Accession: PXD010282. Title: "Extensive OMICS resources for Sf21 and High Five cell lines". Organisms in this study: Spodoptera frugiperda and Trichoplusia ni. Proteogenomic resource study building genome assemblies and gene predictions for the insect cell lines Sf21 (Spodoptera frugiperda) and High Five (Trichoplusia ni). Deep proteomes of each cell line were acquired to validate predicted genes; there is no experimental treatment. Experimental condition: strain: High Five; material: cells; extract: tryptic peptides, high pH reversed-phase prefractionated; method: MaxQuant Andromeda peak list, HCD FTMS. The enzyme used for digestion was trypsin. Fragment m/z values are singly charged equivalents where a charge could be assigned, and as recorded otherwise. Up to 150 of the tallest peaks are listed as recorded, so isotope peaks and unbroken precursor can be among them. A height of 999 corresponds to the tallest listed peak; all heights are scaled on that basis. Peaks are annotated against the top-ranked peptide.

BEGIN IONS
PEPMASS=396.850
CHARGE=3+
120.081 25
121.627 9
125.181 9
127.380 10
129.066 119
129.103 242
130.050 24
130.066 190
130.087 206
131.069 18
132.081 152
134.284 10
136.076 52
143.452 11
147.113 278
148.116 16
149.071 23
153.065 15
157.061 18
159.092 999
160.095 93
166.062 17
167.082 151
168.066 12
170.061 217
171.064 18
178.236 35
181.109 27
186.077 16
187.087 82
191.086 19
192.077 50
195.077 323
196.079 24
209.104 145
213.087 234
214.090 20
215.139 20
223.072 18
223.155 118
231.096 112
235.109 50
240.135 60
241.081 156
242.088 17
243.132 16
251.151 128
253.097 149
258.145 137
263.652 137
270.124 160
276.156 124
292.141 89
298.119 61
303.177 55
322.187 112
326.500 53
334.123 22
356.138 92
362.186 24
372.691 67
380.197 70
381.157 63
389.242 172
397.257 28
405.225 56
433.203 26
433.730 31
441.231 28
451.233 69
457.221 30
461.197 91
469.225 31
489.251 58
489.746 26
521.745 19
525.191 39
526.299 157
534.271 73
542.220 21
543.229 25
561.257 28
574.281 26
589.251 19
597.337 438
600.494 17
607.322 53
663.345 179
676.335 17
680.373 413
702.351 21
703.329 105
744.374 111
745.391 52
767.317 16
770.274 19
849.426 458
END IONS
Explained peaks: 147.113 -> y1 +K, 276.156 -> y2 +E, 389.242 -> y3 +I, 526.299 -> y4 +H, 263.652 -> y4^2, 597.337 -> y5 +A, 744.374 -> y6 +M(ox), 372.691 -> y6^2, 129.103 -> y1-H2O, 130.087 -> y1-NH3, 258.145 -> y2-H2O, 680.373 -> y6-CH4SO, 457.221 -> y7-NH3^2, 241.081 -> b2-H2O, 231.096 -> a2, 322.187 -> int. AHI, 356.138 -> int. M(ox)AH, 380.197 -> int. HIE, 451.233 -> int. AHIE, 469.225 -> int. M(ox)AHI, 542.220 -> int. WM(ox)AH, 159.092 -> immonium W, 148.116 -> y1+i, 160.095 -> immonium W+i, 242.088 -> b2-H2O+i
Top candidate: EEWM(ox)AHIEK [firm, 99%]
Mods: oxidation on M4
Elemental formula: C52H77N13O17S
Calculated monoisotopic mass: 1187.5281 Da
Bond coverage: 6 of 8